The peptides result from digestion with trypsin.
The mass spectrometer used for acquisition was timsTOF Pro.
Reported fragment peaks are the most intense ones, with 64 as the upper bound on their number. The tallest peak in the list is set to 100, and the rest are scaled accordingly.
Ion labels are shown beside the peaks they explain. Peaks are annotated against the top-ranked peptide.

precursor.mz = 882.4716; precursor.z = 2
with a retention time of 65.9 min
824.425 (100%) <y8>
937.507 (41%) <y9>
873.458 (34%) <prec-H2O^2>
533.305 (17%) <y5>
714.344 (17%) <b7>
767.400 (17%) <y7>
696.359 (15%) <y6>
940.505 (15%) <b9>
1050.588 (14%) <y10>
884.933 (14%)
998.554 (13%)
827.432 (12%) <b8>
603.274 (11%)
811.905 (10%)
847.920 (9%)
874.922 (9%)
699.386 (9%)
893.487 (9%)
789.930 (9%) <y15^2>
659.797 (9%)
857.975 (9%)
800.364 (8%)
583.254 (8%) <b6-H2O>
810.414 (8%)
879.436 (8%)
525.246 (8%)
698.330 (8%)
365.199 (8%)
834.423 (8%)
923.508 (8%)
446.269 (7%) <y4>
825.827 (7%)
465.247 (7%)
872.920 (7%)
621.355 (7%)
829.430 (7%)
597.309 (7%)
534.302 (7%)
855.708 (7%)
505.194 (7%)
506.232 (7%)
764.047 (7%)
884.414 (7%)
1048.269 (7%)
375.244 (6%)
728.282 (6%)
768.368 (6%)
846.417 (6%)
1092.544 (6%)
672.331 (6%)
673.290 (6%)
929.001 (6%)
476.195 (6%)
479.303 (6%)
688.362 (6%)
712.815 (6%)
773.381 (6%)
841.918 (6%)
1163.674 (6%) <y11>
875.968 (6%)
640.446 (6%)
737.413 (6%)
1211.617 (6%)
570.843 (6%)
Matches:
1) GQTGQ(deam)QLLLGAYSALSR: about even, 45%
2) GQTGQQ(deam)LLLGAYSALSR: about even, 40%
3) GQ(deam)TGQQLLLGAYSALSR: less likely, 15%
Positional isomers that this scan does not fully resolve.
Precursor neutral mass: 1762.929 Da